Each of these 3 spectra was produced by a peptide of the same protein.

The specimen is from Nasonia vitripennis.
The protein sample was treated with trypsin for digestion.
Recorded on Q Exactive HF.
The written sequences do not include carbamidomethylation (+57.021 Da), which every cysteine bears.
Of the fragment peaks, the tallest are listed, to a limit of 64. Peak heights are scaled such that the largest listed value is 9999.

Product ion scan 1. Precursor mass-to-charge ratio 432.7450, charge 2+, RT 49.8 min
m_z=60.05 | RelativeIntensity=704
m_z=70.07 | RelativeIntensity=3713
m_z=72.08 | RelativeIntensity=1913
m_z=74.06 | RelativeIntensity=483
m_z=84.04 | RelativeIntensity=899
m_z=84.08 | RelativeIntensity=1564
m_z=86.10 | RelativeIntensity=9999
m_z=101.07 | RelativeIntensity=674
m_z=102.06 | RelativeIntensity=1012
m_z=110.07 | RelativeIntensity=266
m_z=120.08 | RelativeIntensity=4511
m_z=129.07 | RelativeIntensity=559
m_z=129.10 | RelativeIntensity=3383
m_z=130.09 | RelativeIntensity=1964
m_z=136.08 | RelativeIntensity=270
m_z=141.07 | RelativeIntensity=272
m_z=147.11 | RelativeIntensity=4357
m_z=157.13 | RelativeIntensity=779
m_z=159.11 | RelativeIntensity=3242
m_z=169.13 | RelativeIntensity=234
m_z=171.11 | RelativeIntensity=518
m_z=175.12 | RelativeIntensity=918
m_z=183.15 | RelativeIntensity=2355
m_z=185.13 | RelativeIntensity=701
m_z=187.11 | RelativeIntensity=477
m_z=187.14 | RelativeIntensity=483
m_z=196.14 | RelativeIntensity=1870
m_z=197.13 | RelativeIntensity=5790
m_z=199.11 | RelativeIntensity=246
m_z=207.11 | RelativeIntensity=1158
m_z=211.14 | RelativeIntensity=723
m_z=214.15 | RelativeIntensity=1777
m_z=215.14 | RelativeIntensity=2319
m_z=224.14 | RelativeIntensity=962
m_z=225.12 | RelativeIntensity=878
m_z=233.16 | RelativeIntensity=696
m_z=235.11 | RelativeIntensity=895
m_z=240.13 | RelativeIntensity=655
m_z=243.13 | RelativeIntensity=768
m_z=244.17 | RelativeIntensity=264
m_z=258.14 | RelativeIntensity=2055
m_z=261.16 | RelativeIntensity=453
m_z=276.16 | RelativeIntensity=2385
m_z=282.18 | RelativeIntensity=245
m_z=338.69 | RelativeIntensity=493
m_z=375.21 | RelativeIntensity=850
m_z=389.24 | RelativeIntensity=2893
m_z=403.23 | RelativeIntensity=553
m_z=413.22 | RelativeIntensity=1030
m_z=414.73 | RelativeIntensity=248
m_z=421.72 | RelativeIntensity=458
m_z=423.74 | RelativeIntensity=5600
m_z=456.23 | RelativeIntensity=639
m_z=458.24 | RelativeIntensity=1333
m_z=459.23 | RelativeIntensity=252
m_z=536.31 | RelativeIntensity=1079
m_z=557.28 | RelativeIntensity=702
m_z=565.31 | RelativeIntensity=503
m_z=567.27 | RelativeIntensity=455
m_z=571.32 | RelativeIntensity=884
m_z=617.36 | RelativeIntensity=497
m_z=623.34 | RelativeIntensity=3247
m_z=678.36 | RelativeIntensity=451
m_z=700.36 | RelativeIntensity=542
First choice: QLSFLEK
Conf.: 99%
Fragment assignments: 147.11 = y1, 276.16 = y2, 389.24 = y3, 536.31 = y4, 623.34 = y5, 129.10 = y1-H2O, 130.09 = y1-NH3, 258.14 = y2-H2O, 224.14 = b2-H2O, 225.12 = b2-NH3, 458.24 = b4-H2O, 571.32 = b5-H2O, 700.36 = b6-H2O, 101.07 = a1, 214.15 = a2, 423.74 = parent-H2O²⁺, 207.11 = internal-SF-CO, 215.14 = internal-LE-CO, 233.16 = internal-FL-CO, 235.11 = internal-SF, 243.13 = internal-LE, 261.16 = internal-FL, 60.05 = S immonium, 84.04 = E-H2O immonium, 84.08 = K-NH3 immonium, 86.10 = L/I immonium, 102.06 = E immonium, 120.08 = F immonium

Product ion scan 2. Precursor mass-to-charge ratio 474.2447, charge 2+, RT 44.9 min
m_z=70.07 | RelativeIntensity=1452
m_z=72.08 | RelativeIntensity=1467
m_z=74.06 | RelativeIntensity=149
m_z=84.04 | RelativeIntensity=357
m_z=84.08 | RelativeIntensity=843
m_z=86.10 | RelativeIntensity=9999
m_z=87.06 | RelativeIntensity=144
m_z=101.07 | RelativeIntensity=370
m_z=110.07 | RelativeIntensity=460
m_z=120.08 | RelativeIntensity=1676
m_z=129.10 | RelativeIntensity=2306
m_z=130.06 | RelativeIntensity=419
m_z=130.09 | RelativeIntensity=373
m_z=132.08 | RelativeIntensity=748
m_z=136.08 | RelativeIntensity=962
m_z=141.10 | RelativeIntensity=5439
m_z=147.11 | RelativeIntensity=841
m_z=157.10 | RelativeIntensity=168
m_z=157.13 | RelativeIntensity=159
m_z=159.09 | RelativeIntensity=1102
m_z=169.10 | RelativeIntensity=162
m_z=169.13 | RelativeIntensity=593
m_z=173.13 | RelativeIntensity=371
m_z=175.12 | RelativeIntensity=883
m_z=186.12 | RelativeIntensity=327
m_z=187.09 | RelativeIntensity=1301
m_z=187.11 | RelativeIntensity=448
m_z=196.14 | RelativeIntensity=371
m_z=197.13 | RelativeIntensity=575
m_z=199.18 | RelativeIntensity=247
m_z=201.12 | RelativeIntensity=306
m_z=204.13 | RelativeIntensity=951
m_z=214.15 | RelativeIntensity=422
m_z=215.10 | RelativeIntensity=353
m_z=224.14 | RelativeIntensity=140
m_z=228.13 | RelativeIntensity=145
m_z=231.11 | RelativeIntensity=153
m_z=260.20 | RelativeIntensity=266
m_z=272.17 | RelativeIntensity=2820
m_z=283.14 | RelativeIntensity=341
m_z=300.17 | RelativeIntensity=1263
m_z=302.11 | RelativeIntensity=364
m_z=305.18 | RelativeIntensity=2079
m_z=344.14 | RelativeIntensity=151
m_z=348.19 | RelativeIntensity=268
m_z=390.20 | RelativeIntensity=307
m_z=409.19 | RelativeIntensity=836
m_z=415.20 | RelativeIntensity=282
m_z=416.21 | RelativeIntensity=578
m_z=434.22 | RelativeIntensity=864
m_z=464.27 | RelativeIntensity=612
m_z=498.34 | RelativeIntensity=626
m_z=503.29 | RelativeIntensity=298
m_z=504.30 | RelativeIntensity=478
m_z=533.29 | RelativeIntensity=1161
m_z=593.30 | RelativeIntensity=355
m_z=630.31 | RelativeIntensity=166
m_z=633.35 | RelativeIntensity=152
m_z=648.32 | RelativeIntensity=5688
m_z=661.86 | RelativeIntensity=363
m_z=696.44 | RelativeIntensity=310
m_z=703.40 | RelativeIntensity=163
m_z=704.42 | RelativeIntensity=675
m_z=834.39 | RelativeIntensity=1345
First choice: LWDVETGK
Conf.: 99%
Fragment assignments: 147.11 = y1, 204.13 = y2, 305.18 = y3, 434.22 = y4, 533.29 = y5, 648.32 = y6, 834.39 = y7, 300.17 = b2, 415.20 = b3, 129.10 = y1-H2O, 130.09 = y1-NH3, 186.12 = y2-H2O, 187.11 = y2-NH3, 416.21 = y4-H2O, 630.31 = y6-H2O, 409.19 = y7-NH3²⁺, 272.17 = a2, 215.10 = internal-DV, 302.11 = internal-WD, 344.14 = internal-DVE, 72.08 = V immonium, 74.06 = T immonium, 84.04 = E-H2O immonium, 84.08 = K-NH3 immonium, 86.10 = L/I immonium, 159.09 = W immonium

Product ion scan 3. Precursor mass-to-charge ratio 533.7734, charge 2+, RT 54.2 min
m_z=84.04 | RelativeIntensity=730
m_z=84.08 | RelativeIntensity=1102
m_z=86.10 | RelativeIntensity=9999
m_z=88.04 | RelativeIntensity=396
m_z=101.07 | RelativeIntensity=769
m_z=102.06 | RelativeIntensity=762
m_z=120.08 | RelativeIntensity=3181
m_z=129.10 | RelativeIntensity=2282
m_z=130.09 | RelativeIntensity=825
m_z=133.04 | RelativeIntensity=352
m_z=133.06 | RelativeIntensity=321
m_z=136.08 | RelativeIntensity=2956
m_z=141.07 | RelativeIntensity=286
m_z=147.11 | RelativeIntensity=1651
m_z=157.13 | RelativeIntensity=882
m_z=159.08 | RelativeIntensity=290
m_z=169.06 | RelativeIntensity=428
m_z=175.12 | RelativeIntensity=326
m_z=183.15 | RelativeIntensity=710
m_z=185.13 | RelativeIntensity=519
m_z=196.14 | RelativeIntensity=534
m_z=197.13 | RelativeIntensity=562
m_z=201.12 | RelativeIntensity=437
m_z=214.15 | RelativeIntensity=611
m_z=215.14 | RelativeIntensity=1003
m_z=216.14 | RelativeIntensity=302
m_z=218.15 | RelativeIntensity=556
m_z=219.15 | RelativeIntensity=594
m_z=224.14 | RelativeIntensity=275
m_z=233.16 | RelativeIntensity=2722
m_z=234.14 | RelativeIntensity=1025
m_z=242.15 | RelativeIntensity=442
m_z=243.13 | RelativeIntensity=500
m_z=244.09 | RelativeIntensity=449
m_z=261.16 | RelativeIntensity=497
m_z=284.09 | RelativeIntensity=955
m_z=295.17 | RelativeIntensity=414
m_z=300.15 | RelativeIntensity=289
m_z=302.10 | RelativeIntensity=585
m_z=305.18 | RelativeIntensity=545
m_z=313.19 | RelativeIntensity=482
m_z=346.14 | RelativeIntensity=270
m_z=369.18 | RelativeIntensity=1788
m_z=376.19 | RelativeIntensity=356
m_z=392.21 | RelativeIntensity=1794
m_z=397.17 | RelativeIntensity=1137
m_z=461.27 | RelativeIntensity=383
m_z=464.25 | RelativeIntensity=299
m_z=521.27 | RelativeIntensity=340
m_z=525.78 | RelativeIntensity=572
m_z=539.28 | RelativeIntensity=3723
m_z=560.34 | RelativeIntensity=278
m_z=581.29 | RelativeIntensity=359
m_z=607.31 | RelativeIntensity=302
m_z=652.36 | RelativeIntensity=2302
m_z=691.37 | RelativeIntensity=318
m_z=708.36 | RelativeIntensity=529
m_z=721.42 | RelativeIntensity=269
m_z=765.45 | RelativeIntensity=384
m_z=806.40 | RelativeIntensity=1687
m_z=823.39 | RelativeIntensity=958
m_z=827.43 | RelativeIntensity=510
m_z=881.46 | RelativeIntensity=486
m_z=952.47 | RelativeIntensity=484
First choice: EGDLLFSASK
Conf.: 99%
Fragment assignments: 147.11 = y1, 234.14 = y2, 305.18 = y3, 392.21 = y4, 539.28 = y5, 652.36 = y6, 765.45 = y7, 302.10 = b3, 129.10 = y1-H2O, 130.09 = y1-NH3, 216.14 = y2-H2O, 521.27 = y5-H2O, 169.06 = b2-H2O, 284.09 = b3-H2O, 397.17 = b4-H2O, 102.06 = a1, 159.08 = a2, 233.16 = internal-LF-CO, 261.16 = internal-LF, 84.04 = E-H2O immonium, 84.08 = K-NH3 immonium, 86.10 = L/I immonium, 88.04 = D immonium, 120.08 = F immonium

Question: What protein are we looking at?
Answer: Eukaryotic translation initiation factor 3 subunit I (A0A7M7T8S0).

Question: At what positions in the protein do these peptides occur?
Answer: EGDLLFSASK (21-30), LWDVETGK (78-85), QLSFLEK (86-92).

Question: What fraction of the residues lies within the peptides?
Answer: covered=25; length=326 residues; coverage=8%